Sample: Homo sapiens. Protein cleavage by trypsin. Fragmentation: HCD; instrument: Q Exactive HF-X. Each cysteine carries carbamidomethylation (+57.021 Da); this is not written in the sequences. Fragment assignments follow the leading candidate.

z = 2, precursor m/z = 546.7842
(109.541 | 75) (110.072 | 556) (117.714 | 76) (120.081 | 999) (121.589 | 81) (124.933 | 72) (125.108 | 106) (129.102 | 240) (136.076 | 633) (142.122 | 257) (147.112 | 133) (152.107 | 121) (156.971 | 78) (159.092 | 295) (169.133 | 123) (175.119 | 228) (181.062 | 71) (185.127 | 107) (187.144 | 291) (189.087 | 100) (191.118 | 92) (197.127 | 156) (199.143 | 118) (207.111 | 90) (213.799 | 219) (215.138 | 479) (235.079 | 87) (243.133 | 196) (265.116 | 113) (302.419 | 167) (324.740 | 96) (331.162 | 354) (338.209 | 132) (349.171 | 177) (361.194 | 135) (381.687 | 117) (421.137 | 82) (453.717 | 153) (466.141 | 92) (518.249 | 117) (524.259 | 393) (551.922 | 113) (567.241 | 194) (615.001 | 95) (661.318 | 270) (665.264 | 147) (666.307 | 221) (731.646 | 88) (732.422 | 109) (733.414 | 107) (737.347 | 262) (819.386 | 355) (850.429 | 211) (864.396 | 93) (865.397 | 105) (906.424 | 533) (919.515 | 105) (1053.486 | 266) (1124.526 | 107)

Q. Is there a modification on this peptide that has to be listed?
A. No modifications to list.

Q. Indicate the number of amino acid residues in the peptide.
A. The peptide has 10 residues.

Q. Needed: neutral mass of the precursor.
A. The neutral mass is 1091.554 Da, from (m/z − 1.00728) × 2.

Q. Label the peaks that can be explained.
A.
y1-H2O+ 129.102
y1+ 147.112
a2+ 215.138
b2+ 243.133
y3-H2O+ 331.162
b3-H2O+ 338.209
y3+ 349.171
SMSD internal 421.137
y5+ 567.241
y6+ 666.307
y7+ 737.347
y8+ 850.429

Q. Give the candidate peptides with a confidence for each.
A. EILAVSMSDK
Assignment confidence: 99%

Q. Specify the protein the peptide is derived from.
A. Complement C3 (C3, P01024), residues 803 to 812.

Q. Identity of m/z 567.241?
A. m/z 567.241 represents y5+, namely the last 5 residues (SMSDK), charge 1+.

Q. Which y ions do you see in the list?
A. y1, y3, y5, y6, y7 and y8.